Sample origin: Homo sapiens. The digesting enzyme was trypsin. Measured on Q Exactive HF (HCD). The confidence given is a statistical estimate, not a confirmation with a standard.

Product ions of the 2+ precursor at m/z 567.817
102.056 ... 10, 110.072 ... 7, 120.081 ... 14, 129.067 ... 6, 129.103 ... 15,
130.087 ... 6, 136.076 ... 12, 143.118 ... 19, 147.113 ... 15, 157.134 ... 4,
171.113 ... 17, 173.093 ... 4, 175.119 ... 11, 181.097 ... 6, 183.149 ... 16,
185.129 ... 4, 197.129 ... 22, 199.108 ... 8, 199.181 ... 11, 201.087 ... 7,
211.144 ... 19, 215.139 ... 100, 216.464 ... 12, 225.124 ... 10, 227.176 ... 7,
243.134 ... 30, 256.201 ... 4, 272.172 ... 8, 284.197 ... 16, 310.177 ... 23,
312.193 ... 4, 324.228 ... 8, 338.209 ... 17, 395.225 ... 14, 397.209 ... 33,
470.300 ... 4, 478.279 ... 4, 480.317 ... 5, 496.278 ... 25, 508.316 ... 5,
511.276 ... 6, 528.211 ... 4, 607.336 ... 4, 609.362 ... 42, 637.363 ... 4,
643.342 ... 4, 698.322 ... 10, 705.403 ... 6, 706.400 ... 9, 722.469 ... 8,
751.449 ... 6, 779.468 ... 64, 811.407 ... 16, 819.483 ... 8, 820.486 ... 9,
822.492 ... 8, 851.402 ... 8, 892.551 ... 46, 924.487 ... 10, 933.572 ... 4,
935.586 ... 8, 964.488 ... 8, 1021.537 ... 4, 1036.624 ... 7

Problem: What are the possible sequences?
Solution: LPLLAVCDYK [very high, 99%]

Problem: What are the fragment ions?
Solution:
147.113: y1
310.177: y2
528.211: y4
698.322: y6
811.407: y7
924.487: y8
1021.537: y9
511.276: y9++
211.144: b2
324.228: b3
129.103: y1-H2O
130.087: y1-NH3
183.149: a2
136.076: Imm-Y

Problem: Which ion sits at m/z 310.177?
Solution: The m/z 310.177 peak is y2, meaning the last 2 residues (YK), charge 1+.

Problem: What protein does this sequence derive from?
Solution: Plectin (PLEC, Q15149), residues 944 to 953.

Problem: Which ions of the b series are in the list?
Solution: b2 and b3.